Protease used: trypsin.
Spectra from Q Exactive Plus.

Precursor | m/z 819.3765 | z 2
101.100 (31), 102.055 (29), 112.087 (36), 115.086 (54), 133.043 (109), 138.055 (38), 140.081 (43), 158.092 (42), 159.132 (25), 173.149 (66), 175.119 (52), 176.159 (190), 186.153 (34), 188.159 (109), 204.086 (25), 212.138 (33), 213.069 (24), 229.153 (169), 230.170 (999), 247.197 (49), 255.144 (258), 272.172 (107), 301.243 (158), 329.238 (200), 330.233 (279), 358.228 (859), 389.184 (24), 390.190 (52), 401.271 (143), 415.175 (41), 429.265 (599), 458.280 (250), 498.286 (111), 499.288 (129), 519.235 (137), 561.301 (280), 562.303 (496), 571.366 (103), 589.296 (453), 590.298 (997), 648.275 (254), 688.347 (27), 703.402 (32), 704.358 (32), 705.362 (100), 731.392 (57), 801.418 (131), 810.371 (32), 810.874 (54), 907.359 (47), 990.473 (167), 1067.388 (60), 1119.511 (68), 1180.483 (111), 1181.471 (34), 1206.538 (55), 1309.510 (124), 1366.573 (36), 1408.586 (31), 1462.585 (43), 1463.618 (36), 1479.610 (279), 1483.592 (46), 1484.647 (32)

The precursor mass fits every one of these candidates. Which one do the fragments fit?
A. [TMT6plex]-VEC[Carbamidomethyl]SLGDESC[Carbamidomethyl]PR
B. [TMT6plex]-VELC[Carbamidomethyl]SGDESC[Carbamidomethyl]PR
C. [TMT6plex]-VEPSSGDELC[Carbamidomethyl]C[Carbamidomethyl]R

B, that is, [TMT6plex]-VELC[Carbamidomethyl]SGDESC[Carbamidomethyl]PR.

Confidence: firm
What each peak is: 230.170 (whole tag); 255.144 (y_2-NH3); 648.275 (y_5); 458.280 (b_2); 329.238 (b_1); 990.473 (b_7); 301.243 (a_1); 519.235 (y_4); 1309.510 (y_11); 1180.483 (y_10); 133.043 (imm. C(cam)); 272.172 (y_2); 571.366 (b_3); 1119.511 (b_8); 1067.388 (y_9); 731.392 (b_4); 1206.538 (b_9); 810.874 (precursor-NH3^2); 175.119 (y_1); 907.359 (y_8); 158.092 (y_1-NH3); 415.175 (y_3-NH3); 1463.618 (b_11); 112.087 (imm. R-NH3); 1366.573 (b_10); 810.371 (precursor-H2O^2); 703.402 (a_4); 102.055 (imm. E)